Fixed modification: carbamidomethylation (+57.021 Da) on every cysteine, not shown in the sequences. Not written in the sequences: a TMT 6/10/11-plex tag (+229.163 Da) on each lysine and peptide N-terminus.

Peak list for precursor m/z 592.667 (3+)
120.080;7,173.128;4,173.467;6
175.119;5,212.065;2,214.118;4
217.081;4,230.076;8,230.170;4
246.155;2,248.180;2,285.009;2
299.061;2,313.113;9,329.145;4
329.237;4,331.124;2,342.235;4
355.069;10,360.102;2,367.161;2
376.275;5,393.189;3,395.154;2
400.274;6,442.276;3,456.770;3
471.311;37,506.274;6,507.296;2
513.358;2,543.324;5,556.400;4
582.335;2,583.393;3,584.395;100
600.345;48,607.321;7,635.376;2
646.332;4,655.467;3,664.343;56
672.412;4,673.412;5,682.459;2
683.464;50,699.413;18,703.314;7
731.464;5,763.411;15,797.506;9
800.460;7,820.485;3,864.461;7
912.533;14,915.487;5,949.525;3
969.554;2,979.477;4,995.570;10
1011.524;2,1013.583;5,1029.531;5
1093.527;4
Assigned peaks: y1 at 175.119, y2 at 246.155, y3 at 393.189, y4 at 506.274, y5 at 607.321, y6 at 664.343, y7 at 763.411, y8 at 864.461, y9 at 979.477, y10 at 1093.527, b1 at 329.237, b2 at 400.274, b3 at 471.311, b4 at 584.395, b5 at 683.464, b6 at 797.506, b7 at 912.533, b8 at 1013.583, y4-CH4SO at 442.276, y5-CH4SO at 543.324, y6-CH4SO at 600.345, y6-H2O at 646.332, y7-CH4SO at 699.413, y8-CH4SO at 800.460, y9-CH4SO at 915.487, y10-CH4SO at 1029.531, b8-H2O at 995.570, a4 at 556.400, a5 at 655.467, internal-VN at 214.118, internal-DT at 217.081, internal-ND at 230.076, internal-NDT-H2O at 313.113, internal-VND at 329.145, internal-NDT at 331.124, cleaved tag at 230.170
Proposed peptide: VAALVNDTVGTLM(ox)AR
Certainty: very strong
Molecular formula: C73[13C]4H135N20[15N]O24S | Calculated monoisotopic mass: 1774.9814 Da | Bonds covered: 14 of 14 | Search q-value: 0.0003 | Observed mass: 1774.979 Da | Order not fixed by the main ion series: none

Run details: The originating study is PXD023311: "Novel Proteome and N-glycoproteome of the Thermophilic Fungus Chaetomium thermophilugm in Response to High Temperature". Sample from Thermochaetoides thermophila. Recorded for this sample: strain: CGMCC 3.17990; material: mycelium; medium: CCM medium; time: 3 days growth; temperature: 30, 50 and 55 °C mixed in one TMT set; fraction: 11. Protease: trypsin. Instrument: Q Exactive Plus, HCD.